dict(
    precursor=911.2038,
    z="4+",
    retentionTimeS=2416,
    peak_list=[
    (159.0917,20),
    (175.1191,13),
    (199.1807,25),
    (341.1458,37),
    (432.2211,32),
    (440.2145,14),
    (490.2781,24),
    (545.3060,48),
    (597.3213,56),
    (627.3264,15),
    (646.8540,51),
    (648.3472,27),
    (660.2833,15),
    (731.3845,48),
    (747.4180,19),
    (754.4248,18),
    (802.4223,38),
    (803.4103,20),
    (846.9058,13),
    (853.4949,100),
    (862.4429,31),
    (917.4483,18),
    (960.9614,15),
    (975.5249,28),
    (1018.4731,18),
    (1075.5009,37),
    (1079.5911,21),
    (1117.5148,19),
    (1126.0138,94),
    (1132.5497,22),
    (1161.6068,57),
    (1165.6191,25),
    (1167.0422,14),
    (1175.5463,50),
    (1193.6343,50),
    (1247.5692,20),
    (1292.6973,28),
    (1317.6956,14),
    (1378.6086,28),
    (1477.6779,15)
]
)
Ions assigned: 159.0917 = Imm-W | 175.1191 = y1 | 199.1807 = a2 | 341.1458 = internal PEN | 432.2211 = y3 | 440.2145 = internal VPEN | 545.3060 = y4 | 597.3213 = b11++ | 646.8540 = b12++ | 731.3845 = y5 | 754.4248 = b7 | 802.4223 = y6 | 846.9058 = y14++ | 853.4949 = b8 | 917.4483 = y7 | 960.9614 = y16++ | 1018.4731 = y17++ | 1075.5009 = y18++ | 1079.5911 = b10 | 1117.5148 = y19-NH3++ | 1126.0138 = y19++ | 1132.5497 = y9 | 1167.0422 = y20-NH3++ | 1175.5463 = y20++ | 1193.6343 = b11 | 1247.5692 = y10 | 1292.6973 = b12 | 1378.6086 = y11 | 1477.6779 = y12
Leading candidate: IIGLGHYVPENVVTNDDLSKVMDTNDAWIQER
Chance of being right: 99%
Explained intensity: 78%
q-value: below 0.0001
Organism: Cellulophaga lytica
Observed mass: 3640.786 Da

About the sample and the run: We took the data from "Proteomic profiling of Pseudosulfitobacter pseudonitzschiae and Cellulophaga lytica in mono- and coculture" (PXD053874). Organisms in this study: Cellulophaga lytica and Pseudosulfitobacter pseudonitzschiae. Conditions of this sample: material: cells from agar colonies; medium: RMAR agar (1.2% agar). Peptides were produced with trypsin as the protease. Fragmentation by HCD; spectra measured on Orbitrap Exploris 480.